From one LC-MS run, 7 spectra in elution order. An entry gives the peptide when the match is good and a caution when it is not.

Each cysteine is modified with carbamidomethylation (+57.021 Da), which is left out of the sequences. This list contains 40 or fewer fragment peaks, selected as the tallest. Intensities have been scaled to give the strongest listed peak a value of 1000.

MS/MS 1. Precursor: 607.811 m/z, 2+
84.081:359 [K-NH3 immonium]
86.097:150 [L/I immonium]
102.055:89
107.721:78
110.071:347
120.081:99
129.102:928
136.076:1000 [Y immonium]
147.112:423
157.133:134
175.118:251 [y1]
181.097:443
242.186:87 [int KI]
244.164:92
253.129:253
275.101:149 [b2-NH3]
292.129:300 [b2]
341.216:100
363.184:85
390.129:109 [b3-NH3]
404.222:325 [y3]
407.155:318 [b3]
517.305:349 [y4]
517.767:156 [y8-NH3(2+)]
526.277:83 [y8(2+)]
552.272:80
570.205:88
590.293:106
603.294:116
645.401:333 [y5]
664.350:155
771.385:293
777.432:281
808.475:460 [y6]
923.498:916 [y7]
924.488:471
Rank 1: YQDYKITQR
Probability correct: 0.99
Other candidates: none found
Intensity explained: 53%
Order taken from the database: T7-Q8

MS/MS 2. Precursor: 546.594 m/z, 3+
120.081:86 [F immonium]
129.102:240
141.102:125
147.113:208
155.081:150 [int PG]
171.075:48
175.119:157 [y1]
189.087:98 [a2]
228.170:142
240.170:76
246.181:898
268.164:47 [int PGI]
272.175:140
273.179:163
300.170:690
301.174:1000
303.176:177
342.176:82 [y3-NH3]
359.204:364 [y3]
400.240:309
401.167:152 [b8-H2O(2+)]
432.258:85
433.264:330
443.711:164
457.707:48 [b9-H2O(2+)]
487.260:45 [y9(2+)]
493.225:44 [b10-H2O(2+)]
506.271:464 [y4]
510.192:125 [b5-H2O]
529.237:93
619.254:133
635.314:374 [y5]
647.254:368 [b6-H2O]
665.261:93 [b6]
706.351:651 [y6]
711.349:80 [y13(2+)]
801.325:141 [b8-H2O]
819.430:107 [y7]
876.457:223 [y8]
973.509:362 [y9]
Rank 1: ESSSHHPGIAEFPSR
Probability correct: 0.99
Other candidates: none found
Intensity explained: 46%
Order taken from the database: E1-S2, S3-H6, P13-S14

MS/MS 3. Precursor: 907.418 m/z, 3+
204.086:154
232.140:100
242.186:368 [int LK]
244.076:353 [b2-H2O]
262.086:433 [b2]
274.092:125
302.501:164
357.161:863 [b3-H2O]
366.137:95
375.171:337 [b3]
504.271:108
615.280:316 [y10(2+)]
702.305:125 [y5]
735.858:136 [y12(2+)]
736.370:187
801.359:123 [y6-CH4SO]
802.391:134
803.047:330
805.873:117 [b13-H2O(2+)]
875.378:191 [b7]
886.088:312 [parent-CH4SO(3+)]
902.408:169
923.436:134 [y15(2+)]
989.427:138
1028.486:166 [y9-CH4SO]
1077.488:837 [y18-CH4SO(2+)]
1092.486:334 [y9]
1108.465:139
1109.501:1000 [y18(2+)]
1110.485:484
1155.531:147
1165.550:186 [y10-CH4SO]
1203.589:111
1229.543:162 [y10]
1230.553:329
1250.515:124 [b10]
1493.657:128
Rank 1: CTLKPCDYPDIKHGGLYHENM[Oxidation]R
Probability correct: 0.90
Other candidates: none found
Intensity explained: 69%
Order taken from the database: C1-T2, P5-D7, Y8-D10, I11-K12, G14-Y17, H18-R22

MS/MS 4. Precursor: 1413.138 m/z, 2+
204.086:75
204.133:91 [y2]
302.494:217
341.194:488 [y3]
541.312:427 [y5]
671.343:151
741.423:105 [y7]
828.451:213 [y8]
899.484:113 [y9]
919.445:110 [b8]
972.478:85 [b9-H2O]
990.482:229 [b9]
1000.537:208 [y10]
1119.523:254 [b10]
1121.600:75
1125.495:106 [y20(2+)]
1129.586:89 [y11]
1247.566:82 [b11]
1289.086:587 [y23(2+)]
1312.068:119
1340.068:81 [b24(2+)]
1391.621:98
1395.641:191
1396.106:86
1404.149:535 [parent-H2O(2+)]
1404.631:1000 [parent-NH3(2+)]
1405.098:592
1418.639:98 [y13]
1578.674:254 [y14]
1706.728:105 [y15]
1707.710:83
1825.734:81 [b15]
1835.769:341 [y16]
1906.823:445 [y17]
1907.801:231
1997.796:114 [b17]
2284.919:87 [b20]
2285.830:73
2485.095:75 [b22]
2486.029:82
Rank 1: FTPTETNKAEQCCEETASSISLHGK
Probability correct: 0.99
Other candidates: none found
Intensity explained: 76%
Order taken from the database: F1-T2, P3-E5, T6-K8, C13-E14, S19-I20, S21-L22

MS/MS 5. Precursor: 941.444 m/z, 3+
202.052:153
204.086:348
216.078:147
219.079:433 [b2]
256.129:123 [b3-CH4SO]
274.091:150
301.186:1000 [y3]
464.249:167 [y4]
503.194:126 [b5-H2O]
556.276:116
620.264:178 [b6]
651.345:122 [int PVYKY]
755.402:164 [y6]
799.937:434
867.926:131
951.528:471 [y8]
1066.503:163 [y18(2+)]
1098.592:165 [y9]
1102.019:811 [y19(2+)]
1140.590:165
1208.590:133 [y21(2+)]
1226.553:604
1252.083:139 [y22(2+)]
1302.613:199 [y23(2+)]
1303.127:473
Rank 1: AM[Oxidation]TSNVASVQCDNSDKFPVYKYPGK
Probability correct: 0.90
Other candidates: none found
Intensity explained: 62%
Order taken from the database: A1-M2, N5-V6, S8-K16, P18-V19, Y20-K21, P23-K25

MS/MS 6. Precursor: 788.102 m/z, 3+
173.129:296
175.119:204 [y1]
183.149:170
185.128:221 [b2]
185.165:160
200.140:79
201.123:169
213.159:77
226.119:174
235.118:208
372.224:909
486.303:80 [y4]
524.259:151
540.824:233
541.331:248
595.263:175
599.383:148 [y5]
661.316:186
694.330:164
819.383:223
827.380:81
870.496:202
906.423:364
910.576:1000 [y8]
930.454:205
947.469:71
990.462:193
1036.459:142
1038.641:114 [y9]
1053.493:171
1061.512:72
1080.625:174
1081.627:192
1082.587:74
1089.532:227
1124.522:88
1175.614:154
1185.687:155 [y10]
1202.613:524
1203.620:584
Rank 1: AIMEKLEM[Oxidation]SKFQPTLLTLPR
Probability correct: 0.50
Other candidates: AIM[Oxidation]EKLEMSKFQPTLLTLPR, 0.35

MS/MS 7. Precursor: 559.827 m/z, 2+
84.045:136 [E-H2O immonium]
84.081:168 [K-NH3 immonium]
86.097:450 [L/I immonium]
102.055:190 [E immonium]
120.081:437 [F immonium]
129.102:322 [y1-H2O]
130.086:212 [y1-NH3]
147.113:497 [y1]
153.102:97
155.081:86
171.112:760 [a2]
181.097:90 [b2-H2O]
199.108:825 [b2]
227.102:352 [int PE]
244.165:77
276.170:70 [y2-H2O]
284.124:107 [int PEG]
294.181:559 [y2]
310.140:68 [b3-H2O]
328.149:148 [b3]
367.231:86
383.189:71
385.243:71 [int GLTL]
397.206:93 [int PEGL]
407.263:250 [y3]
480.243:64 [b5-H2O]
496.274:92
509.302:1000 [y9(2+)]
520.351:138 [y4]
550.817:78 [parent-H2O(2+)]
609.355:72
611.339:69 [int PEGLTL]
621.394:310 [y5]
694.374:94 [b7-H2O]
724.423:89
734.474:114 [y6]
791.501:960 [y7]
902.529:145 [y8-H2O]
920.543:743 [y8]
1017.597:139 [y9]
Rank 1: TPEGLTLLFK
Probability correct: 0.99
Other candidates: none found
Intensity explained: 94%
Order taken from the database: none

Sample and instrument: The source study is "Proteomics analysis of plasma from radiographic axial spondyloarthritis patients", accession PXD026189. Sample origin: Homo sapiens. Sample details: material: depleted plasma; time: baseline; treatment: none (pre-treatment); clinical group: axial spondyloarthritis, responder. For digestion, trypsin was used. The data come from Q Exactive HF.